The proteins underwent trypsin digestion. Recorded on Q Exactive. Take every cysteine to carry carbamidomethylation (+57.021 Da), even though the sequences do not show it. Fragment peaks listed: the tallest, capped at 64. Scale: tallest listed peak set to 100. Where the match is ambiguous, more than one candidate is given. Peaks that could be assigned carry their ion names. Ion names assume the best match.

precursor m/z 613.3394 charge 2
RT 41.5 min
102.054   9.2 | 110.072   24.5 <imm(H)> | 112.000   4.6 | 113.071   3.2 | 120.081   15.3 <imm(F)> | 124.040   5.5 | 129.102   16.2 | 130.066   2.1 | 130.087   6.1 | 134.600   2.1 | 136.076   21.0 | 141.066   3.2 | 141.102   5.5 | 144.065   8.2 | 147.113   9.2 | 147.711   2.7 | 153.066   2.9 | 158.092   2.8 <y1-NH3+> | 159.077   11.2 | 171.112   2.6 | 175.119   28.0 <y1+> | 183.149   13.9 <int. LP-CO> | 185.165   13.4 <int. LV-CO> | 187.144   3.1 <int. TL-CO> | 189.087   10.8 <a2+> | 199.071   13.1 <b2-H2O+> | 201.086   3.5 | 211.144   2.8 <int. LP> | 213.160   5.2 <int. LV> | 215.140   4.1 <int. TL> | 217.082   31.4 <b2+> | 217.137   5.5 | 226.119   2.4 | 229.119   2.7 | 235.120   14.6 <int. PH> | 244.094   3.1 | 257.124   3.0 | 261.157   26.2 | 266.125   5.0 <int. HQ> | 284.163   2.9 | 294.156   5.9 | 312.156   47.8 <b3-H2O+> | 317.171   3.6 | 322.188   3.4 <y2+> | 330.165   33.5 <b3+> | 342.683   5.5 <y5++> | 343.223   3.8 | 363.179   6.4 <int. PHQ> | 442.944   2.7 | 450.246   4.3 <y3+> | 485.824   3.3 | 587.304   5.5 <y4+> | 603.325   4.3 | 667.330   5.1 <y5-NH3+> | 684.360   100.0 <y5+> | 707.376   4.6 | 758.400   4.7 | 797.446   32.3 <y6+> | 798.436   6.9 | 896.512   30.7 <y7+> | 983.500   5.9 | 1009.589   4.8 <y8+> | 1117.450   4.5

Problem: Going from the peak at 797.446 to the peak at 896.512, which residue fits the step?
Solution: Measured gap 99.066 versus residue mass 99.068: a match to valine (V).

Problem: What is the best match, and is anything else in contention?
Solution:
* DTLVLPHQFR: 99%

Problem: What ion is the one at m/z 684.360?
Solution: The peak at m/z 684.360 belongs to y5+, i.e. the last 5 residues (PHQFR), charge 1+.

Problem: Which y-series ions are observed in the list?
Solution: y1, y2, y3, y4, y5, y6, y7 and y8.

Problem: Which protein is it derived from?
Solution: Large ribosomal subunit protein uL1 (rplA, S6A2T1, Treponema pedis), residues 57 to 66.

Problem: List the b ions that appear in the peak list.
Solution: b2 and b3.